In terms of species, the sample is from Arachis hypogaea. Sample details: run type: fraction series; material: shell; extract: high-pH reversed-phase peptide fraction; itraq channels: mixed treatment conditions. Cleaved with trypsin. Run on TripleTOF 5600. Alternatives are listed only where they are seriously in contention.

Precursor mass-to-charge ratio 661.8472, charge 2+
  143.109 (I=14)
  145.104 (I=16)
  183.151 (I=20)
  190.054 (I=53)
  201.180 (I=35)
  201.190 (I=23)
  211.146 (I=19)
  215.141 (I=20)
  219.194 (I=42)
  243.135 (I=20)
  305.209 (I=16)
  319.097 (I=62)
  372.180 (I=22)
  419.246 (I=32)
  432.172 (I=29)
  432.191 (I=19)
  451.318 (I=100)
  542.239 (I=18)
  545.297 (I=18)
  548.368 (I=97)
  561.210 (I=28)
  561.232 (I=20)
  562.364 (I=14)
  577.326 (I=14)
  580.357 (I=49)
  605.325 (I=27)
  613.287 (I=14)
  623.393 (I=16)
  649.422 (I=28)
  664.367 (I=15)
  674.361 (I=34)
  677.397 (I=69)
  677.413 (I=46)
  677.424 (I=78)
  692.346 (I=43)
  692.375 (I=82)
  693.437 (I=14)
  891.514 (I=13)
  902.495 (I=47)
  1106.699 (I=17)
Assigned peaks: 451.318 y1, 548.368 y2, 319.097 b2, 190.054 b1, 432.172 b3, 649.422 y3, 372.180 internal ELE, 561.232 b4
Peptide candidates:
1) (+42.01)-M(+15.99)ELELTPK(+304.21)	99%
Modifications: acetylation on the N-terminus, oxidation on M1 and an iTRAQ 8-plex tag on K8
Calculated monoisotopic mass: 1321.7106 Da
Matched intensity: 31%
Backbone bonds with an ion: 7 of 7
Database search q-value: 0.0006
Precursor neutral mass: 1321.680 Da
Stretches of unproven order: none